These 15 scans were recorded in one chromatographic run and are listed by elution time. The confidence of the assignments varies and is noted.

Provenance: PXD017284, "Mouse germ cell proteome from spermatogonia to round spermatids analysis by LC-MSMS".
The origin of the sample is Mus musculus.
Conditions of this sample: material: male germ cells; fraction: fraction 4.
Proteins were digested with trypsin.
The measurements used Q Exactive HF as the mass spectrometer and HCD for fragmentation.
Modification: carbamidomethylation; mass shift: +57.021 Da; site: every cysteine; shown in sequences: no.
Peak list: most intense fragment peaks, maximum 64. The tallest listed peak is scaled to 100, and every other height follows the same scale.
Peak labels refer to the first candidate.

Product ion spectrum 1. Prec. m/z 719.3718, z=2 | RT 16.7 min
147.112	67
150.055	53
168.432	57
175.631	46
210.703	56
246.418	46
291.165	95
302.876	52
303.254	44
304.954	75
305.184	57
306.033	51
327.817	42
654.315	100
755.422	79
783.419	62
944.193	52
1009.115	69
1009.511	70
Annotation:
y1 +K	147.112
y3 +SG	291.165
y6 +PEH	654.315
b7	783.419
b9 +PE	1009.511
a7	755.422
Best candidate: RASHALFPEHSGK picked at isotope +1
Confidence: 70%
Precursor neutral mass: 1436.729 Da (M+1 peak)

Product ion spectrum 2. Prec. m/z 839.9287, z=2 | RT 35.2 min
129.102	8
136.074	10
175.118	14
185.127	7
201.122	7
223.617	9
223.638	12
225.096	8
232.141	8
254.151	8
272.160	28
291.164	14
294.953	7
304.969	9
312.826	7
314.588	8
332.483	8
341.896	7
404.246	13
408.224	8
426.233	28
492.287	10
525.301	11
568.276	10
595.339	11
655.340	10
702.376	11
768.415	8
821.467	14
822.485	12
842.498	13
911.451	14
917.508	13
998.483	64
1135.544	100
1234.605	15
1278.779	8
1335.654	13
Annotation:
y1 +R	175.118
y2 +G	232.141
y8	911.451
y9 +S	998.483
y10 +H	1135.544
y10^2+	568.276
y11 +V	1234.605
y12 +T	1335.654
b3 +TGI	272.160
b3-H2O	254.151
b5-H2O	426.233
b6-H2O	525.301
int(IA)	185.127
int(TV)	201.122
int(HS)	225.096
Y immonium	136.074
Best candidate: TGIATVHSTSQSYIGR picked at isotope +1
Confidence: 99%
Share of listed intensity explained: 61%; Backbone bonds with an ion: 8 of 15; Organism: Mus musculus; Precursor neutral mass: 1677.843 Da (M+1 peak)

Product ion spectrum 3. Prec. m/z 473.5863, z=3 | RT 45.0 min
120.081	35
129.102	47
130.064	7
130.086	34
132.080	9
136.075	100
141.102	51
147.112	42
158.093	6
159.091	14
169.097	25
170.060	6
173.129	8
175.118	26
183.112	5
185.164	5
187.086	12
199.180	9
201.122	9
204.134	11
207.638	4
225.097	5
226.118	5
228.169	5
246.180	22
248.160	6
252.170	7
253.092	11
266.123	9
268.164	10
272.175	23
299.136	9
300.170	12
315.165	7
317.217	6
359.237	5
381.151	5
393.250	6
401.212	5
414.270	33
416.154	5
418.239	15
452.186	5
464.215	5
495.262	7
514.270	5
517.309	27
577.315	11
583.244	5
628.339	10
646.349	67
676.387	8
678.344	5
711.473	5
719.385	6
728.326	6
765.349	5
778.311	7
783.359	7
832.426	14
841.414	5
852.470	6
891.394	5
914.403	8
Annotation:
y1 +K	147.112
y2 +V	246.180
y3 +A	317.217
y4 +P	414.270
y4^2+	207.638
y7 +ALL	711.473
b6	778.311
b7 +L	891.394
y1-H2O	129.102
y1-NH3	130.086
y2-H2O	228.169
b6-NH3^2+	381.151
a2	299.136
int(PAV)	268.164
int(YDH)	416.154
int(DHQA)	452.186
Y immonium	136.075
Best candidate: YYDHQALLPAVK picked at isotope +1
Confidence: 99%
Share of listed intensity explained: 38%; Backbone bonds with an ion: 7 of 11; Organism: Mus musculus; Precursor neutral mass: 1417.737 Da (M+1 peak)

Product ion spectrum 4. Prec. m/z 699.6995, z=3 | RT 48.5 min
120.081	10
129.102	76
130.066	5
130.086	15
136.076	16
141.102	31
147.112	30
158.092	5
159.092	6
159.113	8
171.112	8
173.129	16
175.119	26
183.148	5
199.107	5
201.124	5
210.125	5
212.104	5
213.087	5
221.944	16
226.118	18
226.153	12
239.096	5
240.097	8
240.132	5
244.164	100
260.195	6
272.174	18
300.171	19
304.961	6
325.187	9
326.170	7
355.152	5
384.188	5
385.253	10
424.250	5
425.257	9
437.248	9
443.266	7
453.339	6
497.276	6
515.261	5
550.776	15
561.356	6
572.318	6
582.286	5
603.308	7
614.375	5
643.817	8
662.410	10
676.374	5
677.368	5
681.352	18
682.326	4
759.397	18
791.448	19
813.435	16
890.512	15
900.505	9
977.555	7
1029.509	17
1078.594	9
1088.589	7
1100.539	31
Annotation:
y1 +K	147.112
y2 +L	260.195
y5 +STL	561.356
y6 +T	662.410
y7 +E	791.448
y8 +V	890.512
y9 +S	977.555
y10 +T	1078.594
b6	603.308
b8 +VG	759.397
y1-H2O	129.102
y1-NH3	130.086
y5-H2O^2+	272.174
y8-NH3^2+	437.248
b2-NH3	240.132
b2-H2O^2+	120.081
Best candidate: KQTGSTVGMQTSVETSTLLK picked at isotope +1
Confidence: 99%
Share of listed intensity explained: 32%; Backbone bonds with an ion: 10 of 19; Organism: Mus musculus; Precursor neutral mass: 2096.077 Da (M+1 peak)

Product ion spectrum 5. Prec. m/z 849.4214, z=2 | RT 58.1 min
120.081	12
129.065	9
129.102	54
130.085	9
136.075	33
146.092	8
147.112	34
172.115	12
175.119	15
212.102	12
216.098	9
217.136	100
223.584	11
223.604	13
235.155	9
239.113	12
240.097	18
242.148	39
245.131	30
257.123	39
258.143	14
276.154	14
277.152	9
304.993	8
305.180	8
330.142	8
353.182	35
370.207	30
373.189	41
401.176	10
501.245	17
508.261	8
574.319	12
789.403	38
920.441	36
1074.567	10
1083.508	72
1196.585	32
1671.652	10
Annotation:
y1 +K	147.112
y2 +E	276.154
y5 +NAI	574.319
y7 +SQ	789.403
y8 +M	920.441
y9 +Y	1083.508
y10 +L	1196.585
b2 +ML	245.131
b3 +Q	373.189
b4 +Q	501.245
y1-H2O	129.102
y1-NH3	130.085
y2-H2O	258.143
a2	217.136
int(SQ)	216.098
int(LQ)	242.148
int(QQ)	257.123
int(LY)	277.152
int(SQN)	330.142
int(LQQ)	370.207
int(SQNA)	401.176
Y immonium	136.075
Best candidate: MLQQLYMSQNAIEK picked at isotope +1
Confidence: 99%
Share of listed intensity explained: 76%; Backbone bonds with an ion: 9 of 13; Organism: Mus musculus; Precursor neutral mass: 1696.828 Da (M+1 peak)

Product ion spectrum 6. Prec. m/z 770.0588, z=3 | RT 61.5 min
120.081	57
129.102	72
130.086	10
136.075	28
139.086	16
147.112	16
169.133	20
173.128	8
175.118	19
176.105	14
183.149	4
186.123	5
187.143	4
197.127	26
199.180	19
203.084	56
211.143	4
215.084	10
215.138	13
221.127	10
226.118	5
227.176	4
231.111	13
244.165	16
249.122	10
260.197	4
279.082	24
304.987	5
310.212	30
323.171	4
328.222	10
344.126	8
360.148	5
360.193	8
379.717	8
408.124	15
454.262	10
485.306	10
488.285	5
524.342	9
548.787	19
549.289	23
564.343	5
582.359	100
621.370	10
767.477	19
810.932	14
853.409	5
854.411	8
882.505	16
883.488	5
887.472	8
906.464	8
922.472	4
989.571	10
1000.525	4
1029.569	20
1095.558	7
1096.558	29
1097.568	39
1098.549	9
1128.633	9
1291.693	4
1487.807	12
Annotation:
y1 +K	147.112
y2 +L	260.197
y4 +PQ	485.306
y5 +P	582.359
y7 +GK	767.477
y8 +D	882.505
y9 +F	1029.569
y10 +V	1128.633
y11 +Y	1291.693
y13 +PV	1487.807
b2 +MM[Oxidation]	279.082
b3 +E	408.124
y1-H2O	129.102
y1-NH3	130.086
b2-CH4SO	215.084
b3-CH4SO	344.126
int(PPQ)	323.171
int(PVY)	360.193
int(KPVY)	488.285
F immonium	120.081
Y immonium	136.075
Best candidate: MM[Oxidation]EN[Deamidated]GIKPVYVFDGKPPQLK
Confidence: 50%
Other possibilities: M[Oxidation]MEN[Deamidated]GIKPVYVFDGKPPQLK, probability 45%
Organism: Mus musculus; Precursor neutral mass: 2307.155 Da

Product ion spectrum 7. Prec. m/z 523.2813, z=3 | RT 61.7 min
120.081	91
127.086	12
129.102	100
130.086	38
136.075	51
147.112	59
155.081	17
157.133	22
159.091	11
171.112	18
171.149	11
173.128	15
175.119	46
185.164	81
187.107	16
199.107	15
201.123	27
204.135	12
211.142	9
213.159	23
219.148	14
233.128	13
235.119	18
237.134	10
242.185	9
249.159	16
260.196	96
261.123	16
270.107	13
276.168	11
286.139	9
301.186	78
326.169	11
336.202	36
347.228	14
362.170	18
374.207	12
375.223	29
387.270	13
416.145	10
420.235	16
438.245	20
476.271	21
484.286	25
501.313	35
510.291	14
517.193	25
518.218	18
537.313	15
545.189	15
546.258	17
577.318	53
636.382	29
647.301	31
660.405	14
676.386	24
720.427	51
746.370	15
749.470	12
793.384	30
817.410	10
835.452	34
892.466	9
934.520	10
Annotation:
y1 +K	147.112
y2 +L	260.196
y3 +N[Deamidated]	375.223
y4 +T	476.271
y6 +VT	676.386
b2 +FK	276.168
b5 +GPF	577.318
b7 +TD	793.384
y1-H2O	129.102
y1-NH3	130.086
y2-H2O	242.185
F immonium	120.081
Best candidate: FKGPFTDVVTTN[Deamidated]LK
Confidence: 99%
Share of listed intensity explained: 34%; Backbone bonds with an ion: 8 of 13; Organism: Mus musculus; Precursor neutral mass: 1566.822 Da

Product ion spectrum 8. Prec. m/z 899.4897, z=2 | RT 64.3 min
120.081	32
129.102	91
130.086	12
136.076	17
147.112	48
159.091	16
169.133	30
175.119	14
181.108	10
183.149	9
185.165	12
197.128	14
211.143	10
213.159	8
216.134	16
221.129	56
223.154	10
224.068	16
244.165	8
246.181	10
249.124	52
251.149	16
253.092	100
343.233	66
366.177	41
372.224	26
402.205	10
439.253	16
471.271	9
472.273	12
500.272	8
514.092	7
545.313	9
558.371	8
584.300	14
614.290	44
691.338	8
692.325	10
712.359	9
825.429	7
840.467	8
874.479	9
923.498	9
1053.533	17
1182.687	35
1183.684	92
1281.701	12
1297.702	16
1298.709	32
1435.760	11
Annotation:
y1 +K	147.112
y2 +V	246.181
y3 +P	343.233
y10	1182.687
y11 +D	1297.702
b2 +TF	249.124
b5 +LHD	614.290
b8 +PLV	923.498
b14^2+	825.429
y1-H2O	129.102
y1-NH3	130.086
a2	221.129
int(LHD)	366.177
int(PLVE)	439.253
F immonium	120.081
W immonium	159.091
y10 iso1	1183.684
y11 iso1	1298.709
Best candidate: TFLHDPLVEWSKPVK picked at isotope +2
Confidence: 99%
Share of listed intensity explained: 58%; Backbone bonds with an ion: 7 of 14; Organism: Mus musculus; Precursor neutral mass: 1796.965 Da (M+2 peak)

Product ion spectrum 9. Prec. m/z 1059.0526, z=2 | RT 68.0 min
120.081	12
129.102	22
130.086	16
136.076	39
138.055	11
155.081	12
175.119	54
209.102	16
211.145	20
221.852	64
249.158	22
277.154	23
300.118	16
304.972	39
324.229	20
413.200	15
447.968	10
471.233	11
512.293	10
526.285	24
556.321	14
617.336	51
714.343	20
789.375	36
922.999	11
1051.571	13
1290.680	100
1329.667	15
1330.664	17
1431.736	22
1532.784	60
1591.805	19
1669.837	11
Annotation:
y1 +R	175.119
y5	617.336
y7 +GD	789.375
y13	1431.736
y14 +T	1532.784
y15 +H	1669.837
b2 +YL	277.154
y6-H2O	714.343
a2	249.158
int(AH)	209.102
Y immonium	136.076
Best candidate: YLVAHTSDTLLLGDLNTNR picked at isotope +1
Confidence: 90%
Share of listed intensity explained: 42%; Backbone bonds with an ion: 7 of 18; Organism: Mus musculus; Precursor neutral mass: 2116.091 Da (M+1 peak)

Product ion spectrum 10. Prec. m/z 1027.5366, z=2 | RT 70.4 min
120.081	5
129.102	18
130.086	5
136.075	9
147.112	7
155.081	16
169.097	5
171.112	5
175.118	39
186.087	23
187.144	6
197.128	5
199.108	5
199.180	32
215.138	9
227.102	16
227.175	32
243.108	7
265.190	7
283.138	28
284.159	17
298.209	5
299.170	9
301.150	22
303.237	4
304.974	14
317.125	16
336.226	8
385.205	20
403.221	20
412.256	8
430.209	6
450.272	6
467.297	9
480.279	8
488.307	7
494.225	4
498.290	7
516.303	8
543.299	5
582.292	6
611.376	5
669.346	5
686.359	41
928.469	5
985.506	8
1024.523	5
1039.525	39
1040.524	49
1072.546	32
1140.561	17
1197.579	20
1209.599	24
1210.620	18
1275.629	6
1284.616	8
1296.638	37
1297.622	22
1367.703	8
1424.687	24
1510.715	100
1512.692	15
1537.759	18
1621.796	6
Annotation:
y1 +R	175.118
y5	686.359
y8 +GIE	985.506
y9 +S	1072.546
y10 +H	1209.599
y11 +S	1296.638
y12 +Q	1424.687
y13 +L	1537.759
b2 +LT	215.138
b4 +ST	403.221
b5 +L	516.303
b13	1367.703
y5-NH3	669.346
b2-H2O	197.128
b3-H2O	284.159
b4-H2O	385.205
b5-H2O	498.290
b6-H2O	611.376
a2	187.144
a5	488.307
Best candidate: LTSTLLQSHSGIEPWLDR picked at isotope +1
Confidence: 99%
Share of listed intensity explained: 34%; Backbone bonds with an ion: 10 of 17; Organism: Mus musculus; Precursor neutral mass: 2053.059 Da (M+1 peak)

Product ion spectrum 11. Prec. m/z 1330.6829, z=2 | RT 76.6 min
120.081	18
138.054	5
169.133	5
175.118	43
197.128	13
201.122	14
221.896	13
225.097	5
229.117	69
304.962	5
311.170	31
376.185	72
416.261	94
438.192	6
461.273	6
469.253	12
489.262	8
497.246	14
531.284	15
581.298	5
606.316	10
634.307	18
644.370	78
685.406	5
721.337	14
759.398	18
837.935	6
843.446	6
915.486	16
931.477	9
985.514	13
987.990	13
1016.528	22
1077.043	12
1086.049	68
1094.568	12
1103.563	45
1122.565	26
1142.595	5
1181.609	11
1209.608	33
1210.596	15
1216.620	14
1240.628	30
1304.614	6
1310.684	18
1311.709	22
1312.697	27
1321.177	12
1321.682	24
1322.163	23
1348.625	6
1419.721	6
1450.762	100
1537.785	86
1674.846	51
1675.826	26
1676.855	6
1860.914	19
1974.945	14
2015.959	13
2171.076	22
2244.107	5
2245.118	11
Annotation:
y1 +R	175.118
y3 +LQ	416.261
y4 +D	531.284
y5 +I	644.370
y6 +D	759.398
y8 +GV	915.486
y9 +T	1016.528
y10 +S	1103.563
y11 +H	1240.628
y13 +PL	1450.762
y14 +S	1537.785
y15 +H	1674.846
y15^2+	837.935
y16 +W	1860.914
y17 +N	1974.945
y17^2+	987.990
y19 +PV	2171.076
y19^2+	1086.049
y20^2+ +L	1142.595
b2 +VE	229.117
b3 +F	376.185
b4 +L	489.262
b8	985.514
b9 +H	1122.565
b10 +S	1209.608
b12 +PL	1419.721
b18	2015.959
b20 +ID	2244.107
y19-H2O^2+	1077.043
a2	201.122
a4	461.273
a9	1094.568
a10	1181.609
parent-H2O^2+	1321.177
parent-NH3^2+	1321.682
int(PV-CO)	169.133
int(PV)	197.128
int(HS)	225.097
int(PVN)	311.170
int(PVNW)	497.246
int(PVNWH)	634.307
int(PVNWHS)	721.337
F immonium	120.081
b20 iso1	2245.118
Best candidate: VEFLPVNWHSPLHSTGVDIDLQR picked at isotope +1
Confidence: 99%
Share of listed intensity explained: 84%; Backbone bonds with an ion: 17 of 22; Organism: Mus musculus; Precursor neutral mass: 2659.351 Da (M+1 peak)

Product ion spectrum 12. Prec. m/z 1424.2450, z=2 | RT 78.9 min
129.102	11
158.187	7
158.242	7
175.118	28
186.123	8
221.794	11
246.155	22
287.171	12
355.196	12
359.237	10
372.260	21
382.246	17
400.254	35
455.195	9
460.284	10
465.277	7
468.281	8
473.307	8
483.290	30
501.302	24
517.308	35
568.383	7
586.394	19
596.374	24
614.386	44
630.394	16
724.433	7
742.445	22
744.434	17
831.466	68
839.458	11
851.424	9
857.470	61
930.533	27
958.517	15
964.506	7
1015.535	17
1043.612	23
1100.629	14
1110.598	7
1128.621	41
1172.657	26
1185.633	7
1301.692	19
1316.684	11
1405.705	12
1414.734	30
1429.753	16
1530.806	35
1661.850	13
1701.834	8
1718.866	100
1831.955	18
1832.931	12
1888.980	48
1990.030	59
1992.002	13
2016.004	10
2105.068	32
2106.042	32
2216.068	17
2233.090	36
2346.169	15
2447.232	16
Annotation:
y1 +R	175.118
y2 +A	246.155
y3 +I	359.237
y4 +T	460.284
y5 +G	517.308
y6 +L	630.394
y7 +N	744.434
y8 +S	831.466
y9 +V	930.533
y10 +L	1043.612
y11 +E	1172.657
y12 +E	1301.692
y13 +Q	1429.753
y14 +T	1530.806
y15 +M	1661.850
y16 +G	1718.866
y17 +I	1831.955
y18 +G	1888.980
y19 +T	1990.030
y20 +D	2105.068
y21 +Q	2233.090
y22 +I	2346.169
y23 +T	2447.232
b2 +KG	186.123
b3 +T	287.171
b4 +I	400.254
b5 +T	501.302
b6 +I	614.386
b7 +Q	742.445
b8 +D	857.470
b9 +T	958.517
b10 +G	1015.535
b11 +I	1128.621
b12 +G	1185.633
b13 +M	1316.684
b19	2016.004
y16-NH3	1701.834
y16-NH3^2+	851.424
y21-NH3	2216.068
b4-H2O	382.246
b5-H2O	483.290
b6-H2O	596.374
b7-H2O	724.433
b8-H2O	839.458
b11-H2O	1110.598
a4	372.260
a5	473.307
a6	586.394
a11	1100.629
parent-H2O^2+	1414.734
Best candidate: KGTITIQDTGIGMTQEELVSNLGTIAR picked at isotope +1
Confidence: 99%
Share of listed intensity explained: 89%; Backbone bonds with an ion: 25 of 26; Organism: Mus musculus; Precursor neutral mass: 2846.475 Da (M+1 peak)

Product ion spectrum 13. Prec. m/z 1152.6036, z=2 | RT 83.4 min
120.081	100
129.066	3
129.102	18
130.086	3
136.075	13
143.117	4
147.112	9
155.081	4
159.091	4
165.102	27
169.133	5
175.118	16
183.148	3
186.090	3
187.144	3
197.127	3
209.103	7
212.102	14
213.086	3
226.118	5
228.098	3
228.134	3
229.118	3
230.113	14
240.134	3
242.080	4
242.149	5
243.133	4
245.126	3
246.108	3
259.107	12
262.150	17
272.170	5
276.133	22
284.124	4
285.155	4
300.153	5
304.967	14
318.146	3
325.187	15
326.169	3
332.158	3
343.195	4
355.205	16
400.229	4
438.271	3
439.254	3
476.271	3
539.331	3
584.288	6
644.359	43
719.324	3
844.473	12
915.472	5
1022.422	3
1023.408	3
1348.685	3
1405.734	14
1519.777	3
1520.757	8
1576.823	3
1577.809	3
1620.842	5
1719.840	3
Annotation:
y1 +K	147.112
y4 +DLT	476.271
y6 +PA	644.359
y8 +SL	844.473
y14	1576.823
b2 +QT	230.113
b3 +I	343.195
y1-H2O	129.102
y1-NH3	130.086
y17-H2O^2+	915.472
b2-H2O	212.102
b2-NH3	213.086
b3-H2O	325.187
b3-NH3	326.169
b4-H2O	438.271
b4-NH3	439.254
int(PAD)	284.124
int(ADL)	300.153
Y immonium	136.075
Best candidate: QTIIDGVDINNYLSLPADLTK picked at isotope +1
Confidence: 90%
Share of listed intensity explained: 32%; Backbone bonds with an ion: 7 of 20; Organism: Mus musculus; Precursor neutral mass: 2303.193 Da (M+1 peak)

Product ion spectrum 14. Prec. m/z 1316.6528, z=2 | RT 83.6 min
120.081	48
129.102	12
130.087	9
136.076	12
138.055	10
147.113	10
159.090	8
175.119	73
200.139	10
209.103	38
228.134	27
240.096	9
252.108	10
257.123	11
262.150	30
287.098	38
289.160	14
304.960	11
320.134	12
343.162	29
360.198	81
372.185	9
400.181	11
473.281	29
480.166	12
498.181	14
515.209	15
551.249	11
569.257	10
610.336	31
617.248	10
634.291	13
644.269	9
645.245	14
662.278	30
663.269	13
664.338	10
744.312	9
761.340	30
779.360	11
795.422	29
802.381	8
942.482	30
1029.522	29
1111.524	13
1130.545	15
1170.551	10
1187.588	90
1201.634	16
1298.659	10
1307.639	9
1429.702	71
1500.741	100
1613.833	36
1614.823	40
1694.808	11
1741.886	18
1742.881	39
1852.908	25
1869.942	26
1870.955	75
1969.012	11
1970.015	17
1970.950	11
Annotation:
y1 +R	175.119
y2 +N	289.160
y3 +A	360.198
y4 +I	473.281
y5 +H	610.336
y7 +GQ	795.422
y8 +F	942.482
y9 +S	1029.522
y11 +GT	1187.588
y13 +IE	1429.702
y15 +LA	1613.833
y16 +Q	1741.886
y17 +Q	1869.942
y18 +V	1969.012
b3 +GDN	287.098
b4 +L	400.181
b5 +D	515.209
b6 +F	662.278
b7 +V	761.340
b10 +QQL	1130.545
b14	1500.741
y11-NH3	1170.551
y17-NH3	1852.908
b5-NH3	498.181
b6-H2O	644.269
b6-NH3	645.245
b7-NH3	744.312
a4	372.185
int(NL-CO)	200.139
int(NL)	228.134
int(QQ)	257.123
int(DNL)	343.162
F immonium	120.081
y16 iso1	1742.881
y17 iso1	1870.955
y18 iso1	1970.015
Best candidate: GDNLDFVQQLAIEGTSFGQHIANR picked at isotope +2
Confidence: 99%
Share of listed intensity explained: 75%; Backbone bonds with an ion: 19 of 23; Organism: Mus musculus; Precursor neutral mass: 2631.291 Da (M+2 peak)

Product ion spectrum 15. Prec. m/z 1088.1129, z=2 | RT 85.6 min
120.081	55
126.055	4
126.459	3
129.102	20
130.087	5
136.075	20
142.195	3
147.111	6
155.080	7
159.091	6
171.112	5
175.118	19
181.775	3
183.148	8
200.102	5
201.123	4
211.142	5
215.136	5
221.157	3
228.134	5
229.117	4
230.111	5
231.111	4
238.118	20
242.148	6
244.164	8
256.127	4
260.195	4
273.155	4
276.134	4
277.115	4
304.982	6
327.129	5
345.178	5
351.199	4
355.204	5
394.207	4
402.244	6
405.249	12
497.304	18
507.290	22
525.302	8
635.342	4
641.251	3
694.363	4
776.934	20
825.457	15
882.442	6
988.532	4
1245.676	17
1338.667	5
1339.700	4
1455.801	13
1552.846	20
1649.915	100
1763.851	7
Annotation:
y1 +R	175.118
y4 +GGI	402.244
y11	1245.676
y13 +PL	1455.801
y14 +P	1552.846
y14^2+	776.934
y15 +P	1649.915
y15^2+	825.457
b6	525.302
b5-H2O	394.207
b6-H2O	507.290
a2	129.102
a6	497.304
int(GP)	155.080
int(GI)	171.112
int(LP-CO)	183.148
int(LP)	211.142
int(TL)	215.136
int(GGI)	228.134
int(GPT-H2O)	238.118
int(GPT)	256.127
int(LPPP)	405.249
Y immonium	136.075
Best candidate: GVGPTLPPPLPYVILEEGGIR picked at isotope +1
Confidence: 90%
Share of listed intensity explained: 65%; Backbone bonds with an ion: 6 of 20; Organism: Mus musculus; Precursor neutral mass: 2174.211 Da (M+1 peak)